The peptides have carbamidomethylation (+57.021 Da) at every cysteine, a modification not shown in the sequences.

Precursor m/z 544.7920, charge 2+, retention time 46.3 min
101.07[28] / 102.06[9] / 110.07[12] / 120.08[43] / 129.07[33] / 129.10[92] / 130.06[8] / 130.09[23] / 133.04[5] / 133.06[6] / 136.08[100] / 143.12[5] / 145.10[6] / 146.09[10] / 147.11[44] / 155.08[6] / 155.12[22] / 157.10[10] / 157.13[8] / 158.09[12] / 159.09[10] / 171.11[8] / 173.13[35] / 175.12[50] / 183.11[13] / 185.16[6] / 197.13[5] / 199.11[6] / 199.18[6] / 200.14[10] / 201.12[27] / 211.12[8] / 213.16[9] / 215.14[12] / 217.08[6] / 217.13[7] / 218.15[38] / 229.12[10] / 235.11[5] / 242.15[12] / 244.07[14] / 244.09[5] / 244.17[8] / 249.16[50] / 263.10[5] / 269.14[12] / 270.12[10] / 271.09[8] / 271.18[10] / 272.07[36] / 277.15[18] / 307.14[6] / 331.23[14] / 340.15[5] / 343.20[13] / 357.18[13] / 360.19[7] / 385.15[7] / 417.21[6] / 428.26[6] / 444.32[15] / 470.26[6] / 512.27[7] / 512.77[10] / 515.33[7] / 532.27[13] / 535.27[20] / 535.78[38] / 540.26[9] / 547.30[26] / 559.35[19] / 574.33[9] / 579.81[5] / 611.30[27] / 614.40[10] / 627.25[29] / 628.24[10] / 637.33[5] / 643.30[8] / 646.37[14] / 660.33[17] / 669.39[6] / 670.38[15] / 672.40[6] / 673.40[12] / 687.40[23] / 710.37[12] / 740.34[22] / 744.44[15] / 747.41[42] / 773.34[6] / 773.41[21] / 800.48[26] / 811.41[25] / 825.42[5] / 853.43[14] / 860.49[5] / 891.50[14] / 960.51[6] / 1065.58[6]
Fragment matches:
  147.11 y1 +K
  218.15 y2 +A
  331.23 y3 +L
  444.32 y4 +L
  559.35 y5 +D
  687.40 y6 +Q
  800.48 y7 +L
  960.51 y8 +C
  129.10 y1-H2O
  130.09 y1-NH3
  200.14 y2-H2O
  201.12 y2-NH3
  669.39 y6-H2O
  670.38 y6-NH3
  271.09 b2-H2O
  272.07 b2-NH3
  385.15 b3-NH3
  627.25 b5-H2O
  628.24 b5-NH3
  740.34 b6-H2O
  853.43 b7-H2O
  101.07 a1
  535.78 precursor-H2O^2
  357.18 LQD internal
  470.26 LQDL internal
  133.04 C(cam) immonium
Suggested sequence: QCLQDLLAK
Estimated confidence: 99%
Alternatives: none close
Elemental formula: C46H81N13O15S; Calculated mass: 1087.5696 Da; Precursor error: -0.1 ppm; Intensity explained: 36%; Cleavages seen: 8 of 8; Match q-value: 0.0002; Precursor neutral mass: 1087.569 Da

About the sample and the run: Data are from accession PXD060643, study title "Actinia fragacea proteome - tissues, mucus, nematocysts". In terms of species, the sample is from Actinia fragacea. Conditions of this sample: material: nematocysts; extract: SDT buffer protein extract, trypsin digest. The peptides come from proteins digested with trypsin. Analysis was carried out on Q Exactive HF.